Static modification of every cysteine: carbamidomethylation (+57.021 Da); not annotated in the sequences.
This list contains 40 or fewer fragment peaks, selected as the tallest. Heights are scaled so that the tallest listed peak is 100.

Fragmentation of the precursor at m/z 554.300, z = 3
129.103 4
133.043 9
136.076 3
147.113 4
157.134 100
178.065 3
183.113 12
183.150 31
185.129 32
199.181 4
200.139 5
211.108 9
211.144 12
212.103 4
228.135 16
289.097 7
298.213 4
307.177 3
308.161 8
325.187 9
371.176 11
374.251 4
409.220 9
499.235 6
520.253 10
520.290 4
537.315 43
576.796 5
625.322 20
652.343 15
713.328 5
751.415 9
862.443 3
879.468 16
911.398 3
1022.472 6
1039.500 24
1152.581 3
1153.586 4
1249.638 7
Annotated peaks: [(147.113, "y1 +K"), (374.251, "y3 +RA"), (537.315, "y4 +Y"), (652.343, "y5 +D"), (751.415, "y6 +V"), (879.468, "y7 +Q"), (1039.500, "y8 +C"), (520.253, "y8^2"), (1152.581, "y9 +L"), (576.796, "y9^2"), (1249.638, "y10 +P"), (625.322, "y10^2"), (185.129, "b2 +AI"), (298.213, "b3 +L"), (129.103, "y1-H2O"), (200.139, "y2-H2O"), (520.290, "y4-NH3"), (862.443, "y7-NH3"), (1022.472, "y8-NH3"), (157.134, "a2"), (183.150, "int(PL-CO)"), (211.144, "int(PL)"), (212.103, "int(NP)"), (228.135, "int(LN)"), (289.097, "int(CQ)"), (325.187, "int(LNP)"), (371.176, "int(PLC)"), (499.235, "int(PLCQ)"), (713.328, "int(PLCQVD)"), (133.043, "imm. C(cam)"), (136.076, "imm. Y"), (1153.586, "y9 13C")]
Interpretation: AILNPLCQVDYRAK (firm)
Modifications: only the fixed ones | From protein: Protein transport protein Sec23B (Sec23b, Q9D662) | Taxon: Mus musculus

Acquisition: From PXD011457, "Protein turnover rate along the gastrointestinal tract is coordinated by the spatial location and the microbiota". Sample: Mus musculus. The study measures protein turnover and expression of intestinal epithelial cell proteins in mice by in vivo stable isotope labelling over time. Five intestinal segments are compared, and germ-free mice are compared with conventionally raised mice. Recorded for this sample: fraction: SAX fraction pH 11. The digesting enzyme was trypsin. For these spectra the fragmentation method was HCD.